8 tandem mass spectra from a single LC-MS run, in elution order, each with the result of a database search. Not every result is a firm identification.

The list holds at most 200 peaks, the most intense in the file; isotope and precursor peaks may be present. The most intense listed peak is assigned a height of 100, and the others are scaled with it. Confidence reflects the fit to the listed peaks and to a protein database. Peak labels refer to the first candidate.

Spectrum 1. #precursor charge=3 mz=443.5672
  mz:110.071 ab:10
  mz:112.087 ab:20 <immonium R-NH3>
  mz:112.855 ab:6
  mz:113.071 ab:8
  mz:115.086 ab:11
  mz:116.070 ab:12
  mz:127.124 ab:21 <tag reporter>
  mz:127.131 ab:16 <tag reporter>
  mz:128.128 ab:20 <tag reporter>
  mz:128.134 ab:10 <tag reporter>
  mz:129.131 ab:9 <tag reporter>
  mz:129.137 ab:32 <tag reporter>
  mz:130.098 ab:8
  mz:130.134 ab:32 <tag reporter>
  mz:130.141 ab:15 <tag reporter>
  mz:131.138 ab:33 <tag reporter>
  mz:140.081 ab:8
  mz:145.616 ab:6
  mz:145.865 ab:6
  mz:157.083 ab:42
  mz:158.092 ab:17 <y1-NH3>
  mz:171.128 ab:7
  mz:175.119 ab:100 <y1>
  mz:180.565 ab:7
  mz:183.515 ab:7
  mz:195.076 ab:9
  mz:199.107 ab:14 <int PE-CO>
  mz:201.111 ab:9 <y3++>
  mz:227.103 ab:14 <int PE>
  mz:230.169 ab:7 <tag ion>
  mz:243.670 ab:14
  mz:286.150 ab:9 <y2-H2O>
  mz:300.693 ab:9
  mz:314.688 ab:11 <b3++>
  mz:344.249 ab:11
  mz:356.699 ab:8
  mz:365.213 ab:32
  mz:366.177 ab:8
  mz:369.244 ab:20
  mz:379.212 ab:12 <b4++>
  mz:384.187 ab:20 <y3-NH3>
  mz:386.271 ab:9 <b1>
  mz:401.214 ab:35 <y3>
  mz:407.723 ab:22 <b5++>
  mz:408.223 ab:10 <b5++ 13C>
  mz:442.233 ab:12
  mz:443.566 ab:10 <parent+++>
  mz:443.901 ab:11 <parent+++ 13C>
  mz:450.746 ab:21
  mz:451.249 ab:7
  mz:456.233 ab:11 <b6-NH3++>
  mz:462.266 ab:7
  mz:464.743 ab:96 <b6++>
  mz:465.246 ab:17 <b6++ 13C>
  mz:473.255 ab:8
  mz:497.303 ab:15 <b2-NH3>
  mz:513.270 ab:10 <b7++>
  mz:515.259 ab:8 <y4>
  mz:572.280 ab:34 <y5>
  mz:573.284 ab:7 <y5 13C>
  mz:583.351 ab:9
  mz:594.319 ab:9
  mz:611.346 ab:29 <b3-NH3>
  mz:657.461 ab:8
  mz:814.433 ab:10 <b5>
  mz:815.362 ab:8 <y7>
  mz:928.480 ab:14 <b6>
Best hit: (+229.16)-RQNEGNPER
Confidence in the match: very high

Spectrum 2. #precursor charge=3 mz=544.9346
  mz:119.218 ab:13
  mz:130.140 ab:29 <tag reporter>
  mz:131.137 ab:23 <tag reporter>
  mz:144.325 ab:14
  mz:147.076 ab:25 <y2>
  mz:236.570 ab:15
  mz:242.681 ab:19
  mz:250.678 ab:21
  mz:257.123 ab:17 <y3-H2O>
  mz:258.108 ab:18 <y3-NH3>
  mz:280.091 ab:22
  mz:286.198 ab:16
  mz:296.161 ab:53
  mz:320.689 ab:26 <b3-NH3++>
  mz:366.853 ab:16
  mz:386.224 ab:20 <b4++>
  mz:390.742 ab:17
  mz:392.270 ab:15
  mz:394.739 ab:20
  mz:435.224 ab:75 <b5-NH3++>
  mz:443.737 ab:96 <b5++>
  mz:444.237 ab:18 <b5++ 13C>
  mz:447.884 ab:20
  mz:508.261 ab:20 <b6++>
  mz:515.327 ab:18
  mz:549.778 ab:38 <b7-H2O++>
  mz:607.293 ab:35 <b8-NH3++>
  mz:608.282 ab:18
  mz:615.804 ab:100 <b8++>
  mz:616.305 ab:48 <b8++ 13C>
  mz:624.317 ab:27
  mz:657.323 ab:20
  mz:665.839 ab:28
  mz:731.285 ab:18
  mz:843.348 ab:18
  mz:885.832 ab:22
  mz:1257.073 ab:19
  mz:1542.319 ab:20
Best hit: (+229.16)-RRDNDETNQQGA
Confidence in the match: high

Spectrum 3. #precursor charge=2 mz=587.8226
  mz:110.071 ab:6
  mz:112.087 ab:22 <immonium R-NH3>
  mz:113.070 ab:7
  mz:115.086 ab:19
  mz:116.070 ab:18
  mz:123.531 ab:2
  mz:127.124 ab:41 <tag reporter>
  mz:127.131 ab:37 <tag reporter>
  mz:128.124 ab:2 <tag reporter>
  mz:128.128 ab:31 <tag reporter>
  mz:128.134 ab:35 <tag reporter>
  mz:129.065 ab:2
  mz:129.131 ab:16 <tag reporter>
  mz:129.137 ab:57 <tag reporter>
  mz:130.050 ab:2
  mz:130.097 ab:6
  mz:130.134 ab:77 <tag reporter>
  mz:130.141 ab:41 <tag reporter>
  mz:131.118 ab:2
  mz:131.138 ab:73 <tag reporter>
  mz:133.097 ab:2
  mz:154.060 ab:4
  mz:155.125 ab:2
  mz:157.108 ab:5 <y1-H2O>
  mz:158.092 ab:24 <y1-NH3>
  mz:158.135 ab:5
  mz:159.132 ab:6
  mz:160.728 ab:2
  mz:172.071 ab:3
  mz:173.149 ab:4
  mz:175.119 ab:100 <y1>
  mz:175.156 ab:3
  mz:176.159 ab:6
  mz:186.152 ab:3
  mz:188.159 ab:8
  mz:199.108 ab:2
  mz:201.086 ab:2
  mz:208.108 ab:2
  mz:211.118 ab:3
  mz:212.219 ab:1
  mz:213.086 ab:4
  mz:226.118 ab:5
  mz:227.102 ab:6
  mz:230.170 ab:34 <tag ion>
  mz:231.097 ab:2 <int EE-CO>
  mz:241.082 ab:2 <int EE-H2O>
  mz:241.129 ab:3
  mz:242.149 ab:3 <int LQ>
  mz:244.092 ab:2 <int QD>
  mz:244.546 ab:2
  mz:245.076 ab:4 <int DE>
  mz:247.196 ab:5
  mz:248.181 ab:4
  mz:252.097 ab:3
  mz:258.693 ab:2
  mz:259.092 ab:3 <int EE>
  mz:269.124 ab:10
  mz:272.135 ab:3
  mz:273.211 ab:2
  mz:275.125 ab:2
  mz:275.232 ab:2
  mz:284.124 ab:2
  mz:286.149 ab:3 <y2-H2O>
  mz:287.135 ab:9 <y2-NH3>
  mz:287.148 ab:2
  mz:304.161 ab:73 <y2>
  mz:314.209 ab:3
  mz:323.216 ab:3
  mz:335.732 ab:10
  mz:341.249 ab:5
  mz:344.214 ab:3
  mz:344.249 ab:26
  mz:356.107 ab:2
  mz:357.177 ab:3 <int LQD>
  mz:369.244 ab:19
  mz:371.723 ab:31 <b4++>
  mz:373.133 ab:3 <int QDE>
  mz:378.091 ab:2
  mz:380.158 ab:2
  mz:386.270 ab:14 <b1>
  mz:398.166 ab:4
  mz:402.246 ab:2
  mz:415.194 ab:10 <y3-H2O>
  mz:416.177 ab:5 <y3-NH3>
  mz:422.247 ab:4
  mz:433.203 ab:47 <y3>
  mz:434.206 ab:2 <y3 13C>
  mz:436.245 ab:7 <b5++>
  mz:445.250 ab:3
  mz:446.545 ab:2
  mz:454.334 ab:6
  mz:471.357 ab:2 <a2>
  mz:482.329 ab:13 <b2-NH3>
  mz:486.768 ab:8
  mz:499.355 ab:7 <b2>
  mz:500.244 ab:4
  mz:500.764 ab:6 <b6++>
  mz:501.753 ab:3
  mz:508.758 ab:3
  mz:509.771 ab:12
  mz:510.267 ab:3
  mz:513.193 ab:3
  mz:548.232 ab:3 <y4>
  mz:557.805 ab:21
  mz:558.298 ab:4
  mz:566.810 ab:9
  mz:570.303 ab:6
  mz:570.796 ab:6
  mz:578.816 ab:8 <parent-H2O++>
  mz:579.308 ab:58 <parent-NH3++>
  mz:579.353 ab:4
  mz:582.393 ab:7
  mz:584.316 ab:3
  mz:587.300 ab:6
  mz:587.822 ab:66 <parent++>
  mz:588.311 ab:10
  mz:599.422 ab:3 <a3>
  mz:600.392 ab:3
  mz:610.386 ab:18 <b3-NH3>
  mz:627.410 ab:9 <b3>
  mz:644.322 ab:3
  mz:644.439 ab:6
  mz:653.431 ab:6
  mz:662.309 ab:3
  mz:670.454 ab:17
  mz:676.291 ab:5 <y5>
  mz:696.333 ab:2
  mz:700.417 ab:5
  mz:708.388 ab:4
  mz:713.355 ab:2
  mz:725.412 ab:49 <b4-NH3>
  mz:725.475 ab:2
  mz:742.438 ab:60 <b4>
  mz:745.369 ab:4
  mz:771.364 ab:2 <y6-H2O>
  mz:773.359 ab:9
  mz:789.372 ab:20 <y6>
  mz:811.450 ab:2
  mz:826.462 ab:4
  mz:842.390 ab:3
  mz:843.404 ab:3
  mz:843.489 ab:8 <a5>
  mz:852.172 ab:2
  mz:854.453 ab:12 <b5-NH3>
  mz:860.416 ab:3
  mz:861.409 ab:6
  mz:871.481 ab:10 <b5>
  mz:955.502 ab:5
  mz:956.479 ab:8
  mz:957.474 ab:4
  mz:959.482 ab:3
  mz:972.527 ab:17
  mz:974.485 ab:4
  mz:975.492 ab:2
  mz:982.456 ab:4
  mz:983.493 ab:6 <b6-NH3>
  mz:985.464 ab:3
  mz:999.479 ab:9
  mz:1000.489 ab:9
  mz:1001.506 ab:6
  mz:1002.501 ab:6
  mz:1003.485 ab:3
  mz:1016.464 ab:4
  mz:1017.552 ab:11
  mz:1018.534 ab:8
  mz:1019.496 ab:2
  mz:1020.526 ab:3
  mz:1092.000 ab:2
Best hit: (+229.16)-RLQDEER
Confidence in the match: very high
Apparently also in the isolation window: (+229.16)-NQDGEINR [z=2] - y3 402.246, b3 587.300, y5 588.311, b4 644.322, b5 773.359, b7 1000.489

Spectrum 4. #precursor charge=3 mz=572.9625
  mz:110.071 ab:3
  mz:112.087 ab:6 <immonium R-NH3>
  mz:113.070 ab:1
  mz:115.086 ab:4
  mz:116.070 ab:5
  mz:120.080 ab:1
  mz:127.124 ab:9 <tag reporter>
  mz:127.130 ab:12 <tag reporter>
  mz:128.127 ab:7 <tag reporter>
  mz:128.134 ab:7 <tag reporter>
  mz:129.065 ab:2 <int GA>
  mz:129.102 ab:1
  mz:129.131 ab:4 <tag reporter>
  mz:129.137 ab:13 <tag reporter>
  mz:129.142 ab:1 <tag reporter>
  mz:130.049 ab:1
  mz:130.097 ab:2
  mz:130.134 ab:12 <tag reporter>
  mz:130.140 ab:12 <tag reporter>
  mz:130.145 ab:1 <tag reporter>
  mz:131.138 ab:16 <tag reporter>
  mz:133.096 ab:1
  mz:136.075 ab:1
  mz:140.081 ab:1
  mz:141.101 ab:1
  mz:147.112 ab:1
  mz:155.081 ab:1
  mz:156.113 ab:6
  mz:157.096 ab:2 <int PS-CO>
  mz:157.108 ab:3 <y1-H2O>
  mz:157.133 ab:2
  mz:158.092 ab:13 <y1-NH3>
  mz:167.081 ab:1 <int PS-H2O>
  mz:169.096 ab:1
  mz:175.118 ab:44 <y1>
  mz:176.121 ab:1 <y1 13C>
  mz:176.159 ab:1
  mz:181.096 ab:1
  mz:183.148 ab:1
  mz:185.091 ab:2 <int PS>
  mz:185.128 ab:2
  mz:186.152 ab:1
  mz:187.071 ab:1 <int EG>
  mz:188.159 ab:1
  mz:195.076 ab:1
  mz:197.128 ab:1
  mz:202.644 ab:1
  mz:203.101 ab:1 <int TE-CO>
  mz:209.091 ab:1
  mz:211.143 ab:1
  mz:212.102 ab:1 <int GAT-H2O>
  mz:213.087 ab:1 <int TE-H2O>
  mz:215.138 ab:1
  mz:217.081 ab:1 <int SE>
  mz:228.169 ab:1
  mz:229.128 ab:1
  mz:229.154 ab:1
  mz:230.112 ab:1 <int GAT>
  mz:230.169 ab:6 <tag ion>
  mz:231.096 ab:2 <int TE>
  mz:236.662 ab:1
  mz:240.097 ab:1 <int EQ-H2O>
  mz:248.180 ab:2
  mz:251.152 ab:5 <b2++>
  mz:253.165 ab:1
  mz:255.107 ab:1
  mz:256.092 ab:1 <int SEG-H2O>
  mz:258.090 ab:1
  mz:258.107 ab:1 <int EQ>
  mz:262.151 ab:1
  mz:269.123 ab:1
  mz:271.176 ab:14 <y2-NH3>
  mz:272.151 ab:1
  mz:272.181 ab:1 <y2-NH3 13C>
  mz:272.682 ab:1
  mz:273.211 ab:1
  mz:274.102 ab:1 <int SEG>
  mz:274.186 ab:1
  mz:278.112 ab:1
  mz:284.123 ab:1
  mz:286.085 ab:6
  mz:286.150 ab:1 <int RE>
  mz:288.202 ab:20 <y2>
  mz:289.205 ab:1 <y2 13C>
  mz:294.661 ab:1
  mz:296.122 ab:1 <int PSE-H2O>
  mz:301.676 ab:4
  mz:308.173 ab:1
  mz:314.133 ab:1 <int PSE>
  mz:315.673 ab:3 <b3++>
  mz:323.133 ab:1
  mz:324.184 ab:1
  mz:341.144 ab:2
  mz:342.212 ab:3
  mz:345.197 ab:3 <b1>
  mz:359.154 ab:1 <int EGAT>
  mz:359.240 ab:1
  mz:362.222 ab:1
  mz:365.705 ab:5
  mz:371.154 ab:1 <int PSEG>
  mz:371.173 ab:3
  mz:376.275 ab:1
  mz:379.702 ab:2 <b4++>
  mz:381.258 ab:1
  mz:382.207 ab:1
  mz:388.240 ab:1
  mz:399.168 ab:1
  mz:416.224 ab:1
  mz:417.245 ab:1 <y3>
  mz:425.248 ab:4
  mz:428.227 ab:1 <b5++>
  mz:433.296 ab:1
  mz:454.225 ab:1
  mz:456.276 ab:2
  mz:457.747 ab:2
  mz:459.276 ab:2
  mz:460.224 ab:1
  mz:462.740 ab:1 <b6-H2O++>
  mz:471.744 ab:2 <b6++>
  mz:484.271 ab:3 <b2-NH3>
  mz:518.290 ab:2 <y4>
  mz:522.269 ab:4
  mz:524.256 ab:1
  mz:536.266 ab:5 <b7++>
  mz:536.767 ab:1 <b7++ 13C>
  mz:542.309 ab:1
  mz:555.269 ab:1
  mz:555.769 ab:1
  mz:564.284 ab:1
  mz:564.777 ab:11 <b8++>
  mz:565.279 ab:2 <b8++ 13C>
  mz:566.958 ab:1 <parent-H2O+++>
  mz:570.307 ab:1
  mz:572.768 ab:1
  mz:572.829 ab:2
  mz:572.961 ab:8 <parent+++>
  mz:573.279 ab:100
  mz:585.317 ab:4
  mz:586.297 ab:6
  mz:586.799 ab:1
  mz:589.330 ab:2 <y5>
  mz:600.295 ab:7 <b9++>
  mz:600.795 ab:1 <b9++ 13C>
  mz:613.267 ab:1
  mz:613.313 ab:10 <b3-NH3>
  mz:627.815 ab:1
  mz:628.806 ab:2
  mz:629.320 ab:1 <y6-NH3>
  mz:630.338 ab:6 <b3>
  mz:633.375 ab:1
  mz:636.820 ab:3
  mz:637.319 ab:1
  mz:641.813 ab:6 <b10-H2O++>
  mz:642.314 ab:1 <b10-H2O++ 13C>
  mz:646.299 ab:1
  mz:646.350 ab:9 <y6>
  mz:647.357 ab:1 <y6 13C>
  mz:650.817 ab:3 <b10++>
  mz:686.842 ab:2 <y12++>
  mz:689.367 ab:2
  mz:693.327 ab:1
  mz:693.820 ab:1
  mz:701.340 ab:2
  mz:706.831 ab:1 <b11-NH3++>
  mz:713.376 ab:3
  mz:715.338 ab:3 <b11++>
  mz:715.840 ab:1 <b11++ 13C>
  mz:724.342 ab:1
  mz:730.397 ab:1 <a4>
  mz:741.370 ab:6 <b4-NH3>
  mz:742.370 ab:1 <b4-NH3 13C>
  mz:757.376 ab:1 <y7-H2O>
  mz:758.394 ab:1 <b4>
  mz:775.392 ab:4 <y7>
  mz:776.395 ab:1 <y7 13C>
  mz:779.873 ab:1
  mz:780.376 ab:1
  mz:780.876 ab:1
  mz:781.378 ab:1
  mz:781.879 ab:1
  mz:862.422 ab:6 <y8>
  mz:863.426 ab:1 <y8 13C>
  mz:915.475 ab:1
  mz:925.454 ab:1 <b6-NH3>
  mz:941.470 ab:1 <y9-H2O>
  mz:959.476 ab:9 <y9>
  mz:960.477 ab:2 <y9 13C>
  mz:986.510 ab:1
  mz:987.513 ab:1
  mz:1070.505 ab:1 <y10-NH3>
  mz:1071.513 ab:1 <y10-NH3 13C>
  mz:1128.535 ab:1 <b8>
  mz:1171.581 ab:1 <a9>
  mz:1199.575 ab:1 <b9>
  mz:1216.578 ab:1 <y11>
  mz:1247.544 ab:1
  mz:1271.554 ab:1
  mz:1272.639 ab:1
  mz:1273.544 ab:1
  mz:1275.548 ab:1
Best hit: (+229.16)-DREQPSEGATELR
Confidence in the match: very high

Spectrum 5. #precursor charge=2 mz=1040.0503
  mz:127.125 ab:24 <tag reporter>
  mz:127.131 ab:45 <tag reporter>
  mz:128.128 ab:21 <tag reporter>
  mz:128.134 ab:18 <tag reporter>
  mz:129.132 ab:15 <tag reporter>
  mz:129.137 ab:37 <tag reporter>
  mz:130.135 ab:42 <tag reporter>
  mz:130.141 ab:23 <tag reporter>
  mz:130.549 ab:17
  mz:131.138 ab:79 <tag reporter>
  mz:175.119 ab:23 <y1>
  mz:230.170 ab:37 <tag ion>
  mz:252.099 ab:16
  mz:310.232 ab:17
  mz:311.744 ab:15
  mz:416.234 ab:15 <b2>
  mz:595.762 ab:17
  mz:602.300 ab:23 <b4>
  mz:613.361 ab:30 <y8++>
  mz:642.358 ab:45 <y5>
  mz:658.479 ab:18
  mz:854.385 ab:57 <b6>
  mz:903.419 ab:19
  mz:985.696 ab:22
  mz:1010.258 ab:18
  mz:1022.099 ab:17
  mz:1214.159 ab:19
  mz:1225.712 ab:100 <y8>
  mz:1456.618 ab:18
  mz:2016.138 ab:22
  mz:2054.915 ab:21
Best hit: (+229.16)-GEEGHDPK(+229.16)EPEQLR
Confidence in the match: high

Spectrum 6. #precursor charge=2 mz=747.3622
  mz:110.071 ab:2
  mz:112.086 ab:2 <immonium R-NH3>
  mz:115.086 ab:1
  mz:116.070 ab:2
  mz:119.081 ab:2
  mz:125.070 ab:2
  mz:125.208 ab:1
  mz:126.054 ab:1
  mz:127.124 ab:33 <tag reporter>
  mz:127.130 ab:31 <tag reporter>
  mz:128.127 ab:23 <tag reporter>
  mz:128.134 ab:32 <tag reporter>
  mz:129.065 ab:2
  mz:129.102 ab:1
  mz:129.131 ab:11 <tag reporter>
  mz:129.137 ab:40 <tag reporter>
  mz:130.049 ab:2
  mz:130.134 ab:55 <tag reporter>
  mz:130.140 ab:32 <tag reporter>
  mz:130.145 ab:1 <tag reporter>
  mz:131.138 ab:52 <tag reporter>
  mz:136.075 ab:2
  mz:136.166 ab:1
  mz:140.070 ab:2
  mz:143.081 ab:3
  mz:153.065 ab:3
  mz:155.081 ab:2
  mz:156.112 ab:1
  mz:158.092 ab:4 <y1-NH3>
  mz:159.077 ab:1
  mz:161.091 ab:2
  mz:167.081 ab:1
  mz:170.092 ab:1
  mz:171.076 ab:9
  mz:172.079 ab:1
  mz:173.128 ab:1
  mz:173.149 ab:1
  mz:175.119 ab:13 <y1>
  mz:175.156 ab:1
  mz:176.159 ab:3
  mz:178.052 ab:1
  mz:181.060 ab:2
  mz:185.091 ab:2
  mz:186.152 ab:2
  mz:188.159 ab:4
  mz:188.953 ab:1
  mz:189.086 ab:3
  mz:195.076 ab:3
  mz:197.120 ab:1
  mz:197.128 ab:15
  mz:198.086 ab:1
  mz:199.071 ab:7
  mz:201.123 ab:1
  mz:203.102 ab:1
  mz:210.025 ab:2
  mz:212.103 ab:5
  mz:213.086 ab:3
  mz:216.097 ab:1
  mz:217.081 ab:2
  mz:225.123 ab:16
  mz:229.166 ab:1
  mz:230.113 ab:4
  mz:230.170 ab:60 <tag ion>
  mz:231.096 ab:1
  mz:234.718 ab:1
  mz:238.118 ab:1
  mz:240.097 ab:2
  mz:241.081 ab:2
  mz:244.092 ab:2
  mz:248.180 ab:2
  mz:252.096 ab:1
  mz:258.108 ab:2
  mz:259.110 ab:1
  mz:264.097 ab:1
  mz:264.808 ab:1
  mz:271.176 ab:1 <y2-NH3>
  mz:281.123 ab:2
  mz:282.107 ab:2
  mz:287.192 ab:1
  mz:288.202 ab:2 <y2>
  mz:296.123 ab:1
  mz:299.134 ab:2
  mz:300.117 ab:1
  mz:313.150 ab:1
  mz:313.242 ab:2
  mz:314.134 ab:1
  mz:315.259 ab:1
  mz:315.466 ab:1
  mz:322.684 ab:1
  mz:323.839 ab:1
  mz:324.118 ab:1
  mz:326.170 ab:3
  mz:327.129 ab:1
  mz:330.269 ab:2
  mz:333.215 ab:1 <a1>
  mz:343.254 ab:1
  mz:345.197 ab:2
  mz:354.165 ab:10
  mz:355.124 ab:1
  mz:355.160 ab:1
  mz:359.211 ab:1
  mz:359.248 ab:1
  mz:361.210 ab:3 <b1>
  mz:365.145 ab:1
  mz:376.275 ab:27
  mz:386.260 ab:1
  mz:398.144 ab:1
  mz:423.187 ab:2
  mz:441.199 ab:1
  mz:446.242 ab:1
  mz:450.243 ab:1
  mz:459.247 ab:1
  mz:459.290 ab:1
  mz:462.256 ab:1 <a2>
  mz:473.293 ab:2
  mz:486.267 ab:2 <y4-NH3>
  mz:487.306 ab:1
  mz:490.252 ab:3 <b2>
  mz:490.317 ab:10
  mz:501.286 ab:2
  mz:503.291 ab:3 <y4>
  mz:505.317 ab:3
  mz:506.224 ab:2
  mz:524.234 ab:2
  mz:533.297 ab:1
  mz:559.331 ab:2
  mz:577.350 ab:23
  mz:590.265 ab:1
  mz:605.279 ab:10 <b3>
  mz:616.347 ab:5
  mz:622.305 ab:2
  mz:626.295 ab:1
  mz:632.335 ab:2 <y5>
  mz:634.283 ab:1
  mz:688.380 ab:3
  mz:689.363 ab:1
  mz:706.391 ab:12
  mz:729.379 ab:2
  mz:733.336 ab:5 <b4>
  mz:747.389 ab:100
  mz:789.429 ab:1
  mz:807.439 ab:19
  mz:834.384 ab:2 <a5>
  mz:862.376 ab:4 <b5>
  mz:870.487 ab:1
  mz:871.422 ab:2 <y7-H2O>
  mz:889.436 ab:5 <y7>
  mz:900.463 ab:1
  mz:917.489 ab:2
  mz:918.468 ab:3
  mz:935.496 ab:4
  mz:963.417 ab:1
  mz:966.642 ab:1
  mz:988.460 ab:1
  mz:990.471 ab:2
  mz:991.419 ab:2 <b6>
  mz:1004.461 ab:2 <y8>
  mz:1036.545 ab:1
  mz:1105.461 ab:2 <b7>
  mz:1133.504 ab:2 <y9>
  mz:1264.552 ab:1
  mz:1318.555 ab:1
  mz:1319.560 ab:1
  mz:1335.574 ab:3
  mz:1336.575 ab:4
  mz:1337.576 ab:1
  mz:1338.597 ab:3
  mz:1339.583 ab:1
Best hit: (+229.16)-MEDQEENTLR
Confidence in the match: very high

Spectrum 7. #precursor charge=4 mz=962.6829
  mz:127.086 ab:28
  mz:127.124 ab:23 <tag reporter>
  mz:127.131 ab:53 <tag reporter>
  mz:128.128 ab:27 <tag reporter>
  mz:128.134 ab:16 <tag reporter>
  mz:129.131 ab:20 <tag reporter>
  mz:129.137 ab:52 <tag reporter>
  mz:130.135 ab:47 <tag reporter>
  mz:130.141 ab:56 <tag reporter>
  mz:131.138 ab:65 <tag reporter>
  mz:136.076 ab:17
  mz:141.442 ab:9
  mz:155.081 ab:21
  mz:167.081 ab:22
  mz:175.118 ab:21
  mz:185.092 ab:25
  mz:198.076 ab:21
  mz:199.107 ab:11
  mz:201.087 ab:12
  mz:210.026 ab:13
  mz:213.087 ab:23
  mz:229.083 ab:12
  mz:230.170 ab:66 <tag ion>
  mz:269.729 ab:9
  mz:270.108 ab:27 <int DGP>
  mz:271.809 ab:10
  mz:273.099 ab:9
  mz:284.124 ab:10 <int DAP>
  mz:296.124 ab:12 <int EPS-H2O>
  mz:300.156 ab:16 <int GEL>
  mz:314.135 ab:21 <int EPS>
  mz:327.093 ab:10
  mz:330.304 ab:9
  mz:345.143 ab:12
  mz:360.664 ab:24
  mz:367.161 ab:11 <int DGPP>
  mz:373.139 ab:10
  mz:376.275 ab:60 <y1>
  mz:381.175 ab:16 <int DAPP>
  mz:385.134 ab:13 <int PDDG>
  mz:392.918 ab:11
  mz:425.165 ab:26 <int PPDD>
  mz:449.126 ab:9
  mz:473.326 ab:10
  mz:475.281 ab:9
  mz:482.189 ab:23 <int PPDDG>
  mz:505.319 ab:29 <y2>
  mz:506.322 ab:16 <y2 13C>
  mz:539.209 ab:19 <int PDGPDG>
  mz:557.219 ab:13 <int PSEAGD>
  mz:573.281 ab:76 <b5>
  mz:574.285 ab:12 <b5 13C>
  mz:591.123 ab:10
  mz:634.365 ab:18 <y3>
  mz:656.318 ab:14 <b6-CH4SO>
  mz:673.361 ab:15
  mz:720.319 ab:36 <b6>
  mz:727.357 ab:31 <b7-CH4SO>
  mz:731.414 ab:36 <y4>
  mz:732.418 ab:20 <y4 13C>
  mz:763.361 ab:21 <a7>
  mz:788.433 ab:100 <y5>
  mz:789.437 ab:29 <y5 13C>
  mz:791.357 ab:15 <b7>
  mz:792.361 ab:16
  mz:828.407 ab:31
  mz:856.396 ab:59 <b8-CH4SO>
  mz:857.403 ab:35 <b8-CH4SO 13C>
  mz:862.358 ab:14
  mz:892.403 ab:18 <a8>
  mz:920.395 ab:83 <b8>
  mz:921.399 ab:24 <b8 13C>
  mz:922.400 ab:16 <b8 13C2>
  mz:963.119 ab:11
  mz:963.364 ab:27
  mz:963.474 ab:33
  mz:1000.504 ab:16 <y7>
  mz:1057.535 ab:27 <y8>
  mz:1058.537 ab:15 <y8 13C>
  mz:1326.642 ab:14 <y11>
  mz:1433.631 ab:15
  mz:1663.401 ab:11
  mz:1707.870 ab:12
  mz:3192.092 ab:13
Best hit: (+229.16)-GGGGDM(+15.99)AEPSEAGDAPPDDGPPGELGPDGPDGPEEK(+229.16)
Confidence in the match: high

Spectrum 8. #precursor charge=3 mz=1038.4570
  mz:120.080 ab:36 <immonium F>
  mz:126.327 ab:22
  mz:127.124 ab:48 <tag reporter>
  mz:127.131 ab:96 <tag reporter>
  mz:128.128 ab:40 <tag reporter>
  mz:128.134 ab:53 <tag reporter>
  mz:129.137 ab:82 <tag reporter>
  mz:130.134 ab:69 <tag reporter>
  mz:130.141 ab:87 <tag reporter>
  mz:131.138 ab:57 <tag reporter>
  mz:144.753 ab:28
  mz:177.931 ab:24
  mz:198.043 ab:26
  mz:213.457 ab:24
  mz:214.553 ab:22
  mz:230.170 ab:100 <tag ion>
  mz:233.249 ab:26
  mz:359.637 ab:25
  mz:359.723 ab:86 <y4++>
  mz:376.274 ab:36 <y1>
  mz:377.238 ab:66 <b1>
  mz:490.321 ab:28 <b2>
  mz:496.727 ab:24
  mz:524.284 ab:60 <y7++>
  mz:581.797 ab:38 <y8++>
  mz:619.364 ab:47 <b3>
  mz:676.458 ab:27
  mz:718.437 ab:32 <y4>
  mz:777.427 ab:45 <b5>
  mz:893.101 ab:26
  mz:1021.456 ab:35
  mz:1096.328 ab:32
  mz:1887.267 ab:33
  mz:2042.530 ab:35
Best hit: (+229.16)-FLESAAADFS(+79.97)DEDEDDDVDGREK(+229.16)
Confidence in the match: low
Runners-up: (+229.16)-FLES(+79.97)AAADFSDEDEDDDVDGREK(+229.16) [very low]

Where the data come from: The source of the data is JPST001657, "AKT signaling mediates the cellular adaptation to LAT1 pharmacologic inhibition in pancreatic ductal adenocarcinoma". organism=Homo sapiens. The digestion used trypsin. Instrument = Q Exactive.